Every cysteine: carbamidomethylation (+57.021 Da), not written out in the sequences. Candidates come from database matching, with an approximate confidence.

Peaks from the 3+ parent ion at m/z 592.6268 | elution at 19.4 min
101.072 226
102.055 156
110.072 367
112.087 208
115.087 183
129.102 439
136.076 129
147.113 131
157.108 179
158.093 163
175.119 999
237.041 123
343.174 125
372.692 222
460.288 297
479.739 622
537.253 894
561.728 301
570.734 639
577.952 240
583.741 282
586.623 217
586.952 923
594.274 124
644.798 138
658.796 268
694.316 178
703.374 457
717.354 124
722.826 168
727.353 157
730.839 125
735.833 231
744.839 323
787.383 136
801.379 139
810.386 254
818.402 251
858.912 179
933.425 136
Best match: RGETSGRVDDNEATIR
Posterior probability: 0.99
Not ruled out: -
Precursor mass error: +1.6 ppm
Residues whose order the peaks leave open: G2-E3, T4-R7
Interpreted peaks: 175.12: y1, 586.95: parent-NH3³⁺, 537.25: b10²⁺, 479.74: b9²⁺, 703.37: y6, 744.84: b14²⁺, 460.29: y4, 658.80: b12²⁺, 810.39: y15²⁺, 818.40: y7, 735.83: b14-H2O²⁺, 372.69: b7²⁺, 586.62: parent-H2O³⁺, 112.09: R-NH3 immonium, 157.11: y1-H2O, 694.32: b13²⁺, 158.09: y1-NH3, 727.35: b7-NH3, 102.06: E immonium, 801.38: b15²⁺, 933.43: y8, 343.17: b3, 717.35: y13²⁺, 594.27: b11²⁺

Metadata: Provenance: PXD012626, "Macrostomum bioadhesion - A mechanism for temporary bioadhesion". This one is from Macrostomum lignano. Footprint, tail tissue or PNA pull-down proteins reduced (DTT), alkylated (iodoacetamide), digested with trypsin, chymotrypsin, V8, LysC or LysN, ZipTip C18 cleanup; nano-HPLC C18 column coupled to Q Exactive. Experimental condition: strain: DV1. The proteins were cleaved with trypsin. Instrument = Q Exactive; fragmentation = HCD.